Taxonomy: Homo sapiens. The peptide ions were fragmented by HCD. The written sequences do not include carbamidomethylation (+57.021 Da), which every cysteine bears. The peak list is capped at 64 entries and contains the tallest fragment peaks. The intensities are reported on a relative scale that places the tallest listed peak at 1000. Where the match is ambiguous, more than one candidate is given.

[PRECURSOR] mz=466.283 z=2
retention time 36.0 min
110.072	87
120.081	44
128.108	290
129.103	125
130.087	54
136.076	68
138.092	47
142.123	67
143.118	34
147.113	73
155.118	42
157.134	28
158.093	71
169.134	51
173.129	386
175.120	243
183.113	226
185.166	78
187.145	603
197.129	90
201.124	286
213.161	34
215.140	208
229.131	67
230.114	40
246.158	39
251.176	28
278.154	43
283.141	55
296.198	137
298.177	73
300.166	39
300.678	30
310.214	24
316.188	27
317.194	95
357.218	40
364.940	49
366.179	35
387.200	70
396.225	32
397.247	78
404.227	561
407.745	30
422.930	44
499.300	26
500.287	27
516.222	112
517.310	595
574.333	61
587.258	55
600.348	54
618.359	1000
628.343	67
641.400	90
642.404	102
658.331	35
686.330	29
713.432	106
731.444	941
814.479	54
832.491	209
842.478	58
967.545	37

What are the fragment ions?
175.120 = y1, 246.158 = y2, 317.194 = y3, 404.227 = y4, 517.310 = y5, 618.359 = y6, 731.444 = y7, 832.491 = y8, 201.124 = b2, 158.093 = y1-NH3, 229.131 = y2-NH3, 300.166 = y3-NH3, 387.200 = y4-NH3, 499.300 = y5-H2O, 500.287 = y5-NH3, 600.348 = y6-H2O, 300.678 = y6-H2O++, 713.432 = y7-H2O, 357.218 = y7-H2O++, 814.479 = y8-H2O, 407.745 = y8-H2O++, 183.113 = b2-H2O, 296.198 = b3-H2O, 397.247 = b4-H2O, 173.129 = a2, 187.145 = int(TL-CO), 197.129 = int(TL-H2O), 215.140 = int(TL), 230.114 = int(SAA), 298.177 = int(TLT-H2O), 316.188 = int(TLT)

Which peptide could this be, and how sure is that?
{"VTLTISAAR": "99%"}

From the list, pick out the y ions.
y1, y2, y3, y4, y5, y6, y7 and y8.

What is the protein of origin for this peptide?
DNA dC->dU-editing enzyme APOBEC-3D (APOBEC3D, Q96AK3), residues 126 to 134; number of other genes with the same peptide: 2.